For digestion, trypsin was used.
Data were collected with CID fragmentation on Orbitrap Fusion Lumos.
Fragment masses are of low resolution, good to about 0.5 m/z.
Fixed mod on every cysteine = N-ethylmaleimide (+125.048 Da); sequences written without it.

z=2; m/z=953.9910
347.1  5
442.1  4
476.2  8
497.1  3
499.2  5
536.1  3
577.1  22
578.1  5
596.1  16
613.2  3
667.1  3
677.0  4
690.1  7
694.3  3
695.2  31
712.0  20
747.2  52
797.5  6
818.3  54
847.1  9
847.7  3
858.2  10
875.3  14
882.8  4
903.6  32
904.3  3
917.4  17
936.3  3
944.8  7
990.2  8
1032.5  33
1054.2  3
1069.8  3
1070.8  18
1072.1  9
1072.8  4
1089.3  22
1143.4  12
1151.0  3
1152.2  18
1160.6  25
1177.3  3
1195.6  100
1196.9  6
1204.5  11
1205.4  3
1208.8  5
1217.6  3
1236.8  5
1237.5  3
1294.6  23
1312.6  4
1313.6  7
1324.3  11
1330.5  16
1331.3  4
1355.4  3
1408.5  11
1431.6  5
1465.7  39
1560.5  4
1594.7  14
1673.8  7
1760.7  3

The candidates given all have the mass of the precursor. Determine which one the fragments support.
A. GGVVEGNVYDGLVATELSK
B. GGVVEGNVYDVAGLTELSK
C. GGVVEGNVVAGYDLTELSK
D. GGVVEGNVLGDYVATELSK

Answer B: GGVVEGNVYDVAGLTELSK. b and y ions matched in the spectrum: 25 for A, 29 for B, 22 for C and 22 for D.

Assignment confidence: 0.99
Identified fragments: y3 at 347.1; y4 at 476.2; y5 at 577.1; y6 at 690.1; y7 at 747.2; y8 at 818.3; y9 at 917.4; y10 at 1032.5; y11 at 1195.6; y12 at 1294.6; y13 at 1408.5; y14 at 1465.7; y15 at 1594.7; b5 at 442.1; b6 at 499.2; b7 at 613.2; b8 at 712.0; b9 at 875.3; b10 at 990.2; b11 at 1089.3; b12 at 1160.6; b13 at 1217.6; b14 at 1330.5; b15 at 1431.6; b16 at 1560.5; b17 at 1673.8; b18 at 1760.7; b7-NH3 at 596.1; b8-H2O at 694.3; b8-NH3 at 695.2; b9-NH3 at 858.2; b12-NH3 at 1143.4; b14-H2O at 1312.6; b14-NH3 at 1313.6; prec-H2O²⁺ at 944.8; y5+i at 578.1; b14+i at 1331.3